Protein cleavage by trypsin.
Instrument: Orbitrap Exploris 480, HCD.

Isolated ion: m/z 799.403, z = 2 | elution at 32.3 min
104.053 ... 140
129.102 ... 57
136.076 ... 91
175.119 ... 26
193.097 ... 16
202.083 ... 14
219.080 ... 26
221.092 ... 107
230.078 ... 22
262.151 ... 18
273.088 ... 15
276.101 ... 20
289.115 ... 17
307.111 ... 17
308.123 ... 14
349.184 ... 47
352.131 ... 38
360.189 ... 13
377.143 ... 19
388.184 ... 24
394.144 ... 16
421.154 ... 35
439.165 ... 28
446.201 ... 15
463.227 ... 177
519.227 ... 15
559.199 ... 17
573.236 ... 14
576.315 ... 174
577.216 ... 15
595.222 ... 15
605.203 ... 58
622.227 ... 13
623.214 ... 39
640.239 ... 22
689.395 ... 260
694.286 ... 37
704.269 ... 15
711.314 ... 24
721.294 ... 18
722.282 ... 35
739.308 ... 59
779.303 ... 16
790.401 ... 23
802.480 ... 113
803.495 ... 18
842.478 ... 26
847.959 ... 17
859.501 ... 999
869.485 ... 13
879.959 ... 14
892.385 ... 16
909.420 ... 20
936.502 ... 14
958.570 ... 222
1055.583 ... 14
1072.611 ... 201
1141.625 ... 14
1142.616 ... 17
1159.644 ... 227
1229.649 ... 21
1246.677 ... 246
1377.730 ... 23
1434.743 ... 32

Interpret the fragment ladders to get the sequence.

The uncharged mass of the precursor at m/z 799.403 (2+) is 1596.791 Da.

y ions read from the C-terminal end; the starting point is water plus a proton (19.018):
y1 175.119: +156.101 = R
y2 262.151: +87.032 = S
y3 349.184: +87.033 = S
y4 463.227: +114.043 = N
y5 576.315: +113.088 = L/I
y6 689.395: +113.080 = L/I
y7 802.480: +113.085 = L/I
y8 859.501: +57.021 = G
y9 958.570: +99.069 = V
y10 1072.611: +114.041 = N
y11 1159.644: +87.033 = S
y12 1246.677: +87.033 = S
Step from the final y ion to the whole peptide (MH+): 351.12 = a gap that this step does not resolve

The b series is read from the N-terminus and starts from a proton (1.007):
b ion 352.131: +351.124 = a gap that this step does not resolve
b ion 439.165: +87.034 = S
b ion 640.239: +201.074 = possibly N + S
b ion 739.308: +99.069 = V
b ion 909.420: +170.112 = possibly A + V, or G + L/I

These singly charged ions give only part of the sequence: <351.124>SSNVGLLLNSSR. I and L are not distinguished.

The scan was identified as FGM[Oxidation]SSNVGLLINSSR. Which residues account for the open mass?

351.124: FGM[Oxidation], 351.125 by calculation
The whole peptide comes to 1596.793 Da, against 1596.791 measured.

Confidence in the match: firm, 99%
Peak annotations: 859.501 is y8; 689.395 is y6; 1246.677 is y12; 1159.644 is y11; 958.570 is y9; 1072.611 is y10; 463.227 is y4; 576.315 is y5; 104.053 is immonium M; 802.480 is y7; 739.308 is b7; 349.184 is y3; 623.214 is b6-NH3; 352.131 is b3; 421.154 is b4-H2O; 722.282 is b7-NH3; 439.165 is b4; 175.119 is y1; 842.478 is y8-NH3; 711.314 is a7; 388.184 is int SSNV; 790.401 is prec-H2O++; 640.239 is b6; 1229.649 is y12-NH3; 909.420 is b9; 721.294 is b7-H2O; 262.151 is y2; 1142.616 is y11-NH3; 289.115 is int SSN; 892.385 is b9-NH3; 779.303 is b8-NH3; 446.201 is y4-NH3; 202.083 is int SN; 1055.583 is y10-NH3; 1141.625 is y11-H2O; 622.227 is b6-H2O